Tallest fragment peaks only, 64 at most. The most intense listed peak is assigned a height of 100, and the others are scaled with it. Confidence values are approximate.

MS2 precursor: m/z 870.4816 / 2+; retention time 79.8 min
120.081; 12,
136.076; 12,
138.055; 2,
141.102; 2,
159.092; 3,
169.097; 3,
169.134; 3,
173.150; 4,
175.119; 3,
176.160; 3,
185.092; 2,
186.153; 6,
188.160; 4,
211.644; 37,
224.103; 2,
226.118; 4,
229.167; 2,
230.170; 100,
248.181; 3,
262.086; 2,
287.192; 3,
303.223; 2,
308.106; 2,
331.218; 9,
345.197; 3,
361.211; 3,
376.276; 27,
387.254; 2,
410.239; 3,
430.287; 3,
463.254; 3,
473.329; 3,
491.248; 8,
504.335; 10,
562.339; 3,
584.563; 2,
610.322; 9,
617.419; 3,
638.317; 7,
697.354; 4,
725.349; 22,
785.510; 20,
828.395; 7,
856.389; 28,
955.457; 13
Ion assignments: 376.28 = y1, 504.34 = y2, 617.42 = y3, 785.51 = y5, 331.22 = b1, 491.25 = b2, 638.32 = b3, 725.35 = b4, 856.39 = b5, 955.46 = b6, 303.22 = a1, 463.25 = a2, 610.32 = a3, 697.35 = a4, 828.40 = a5, 141.10 = internal PA-CO, 169.10 = internal PA, 308.11 = internal C(+57.02)F, 410.24 = internal PALQ, 120.08 = immonium F, 230.17 = cleaved tag
Leading candidate: (+229.16)-TC(+57.02)FSMVPALQK(+229.16)
Conf.: very strong, 99%
Close rivals: none
Mods: a TMT 6/10/11-plex tag on the N-terminus, carbamidomethylation on C2 and a TMT 6/10/11-plex tag on K11
Molecular formula: C72[13C]8H132N16[15N]2O20S2
Calculated mass: 1738.9516 Da
Explained intensity: 72%
Cleavages seen: 9 of 10
Source protein: Isochorismatase domain-containing protein 2A (Isoc2a, P85094)
Position in protein: 83-93
Taxon: Mus musculus
Neutral mass: 1738.949 Da
Order not shown by the fragments: P7-A8

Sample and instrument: Organism(s): Mus musculus. Digestion protease: trypsin. The experiment used Q Exactive HF as its mass spectrometer.